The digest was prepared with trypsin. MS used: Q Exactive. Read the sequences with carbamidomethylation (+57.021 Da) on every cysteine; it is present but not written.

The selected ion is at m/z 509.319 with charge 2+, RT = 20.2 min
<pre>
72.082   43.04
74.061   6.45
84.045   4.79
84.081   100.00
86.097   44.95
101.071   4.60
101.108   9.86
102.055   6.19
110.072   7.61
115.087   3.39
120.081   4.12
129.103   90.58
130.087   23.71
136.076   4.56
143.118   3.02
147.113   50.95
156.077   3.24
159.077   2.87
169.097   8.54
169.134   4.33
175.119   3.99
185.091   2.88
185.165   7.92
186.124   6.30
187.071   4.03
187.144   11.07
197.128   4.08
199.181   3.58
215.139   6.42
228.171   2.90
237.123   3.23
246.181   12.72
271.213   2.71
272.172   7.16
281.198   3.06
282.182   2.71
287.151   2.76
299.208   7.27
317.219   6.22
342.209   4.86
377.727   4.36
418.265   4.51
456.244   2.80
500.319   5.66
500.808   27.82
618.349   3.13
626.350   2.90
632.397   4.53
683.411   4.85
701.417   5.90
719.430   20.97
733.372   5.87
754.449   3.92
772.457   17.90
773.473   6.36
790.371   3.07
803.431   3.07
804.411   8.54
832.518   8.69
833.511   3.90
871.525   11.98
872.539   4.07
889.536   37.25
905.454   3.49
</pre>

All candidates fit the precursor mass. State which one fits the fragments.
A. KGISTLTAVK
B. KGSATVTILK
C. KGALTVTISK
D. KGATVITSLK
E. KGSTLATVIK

KGISTLTAVK, candidate A.

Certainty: firm
Fragment matches:
imm V: 72.082
imm T: 74.061
imm K-NH3: 84.081
imm L/I: 86.097
a1: 101.108
y1-H2O: 129.103
y1-NH3: 130.087
y1: 147.113
b2-NH3: 169.097
b2: 186.124
y2-H2O: 228.171
y2: 246.181
a3: 271.213
b3-H2O: 281.198
b3-NH3: 282.182
b3: 299.208
y3: 317.219
b7-H2O++: 342.209
b8-H2O++: 377.727
y4: 418.265
parent-H2O++: 500.319
parent-NH3++: 500.808
y6: 632.397
b7-H2O: 683.411
b7: 701.417
y7: 719.430
b8-H2O: 754.449
b8: 772.457
b8 M+1: 773.473
y8: 832.518
y8 M+1: 833.511
b9: 871.525
b9 M+1: 872.539
y9: 889.536
Likely interfering peptide: LTADADITAK [z=2] - b2 215.139, y6 618.349, y7 733.372, y8 804.411, y9 905.454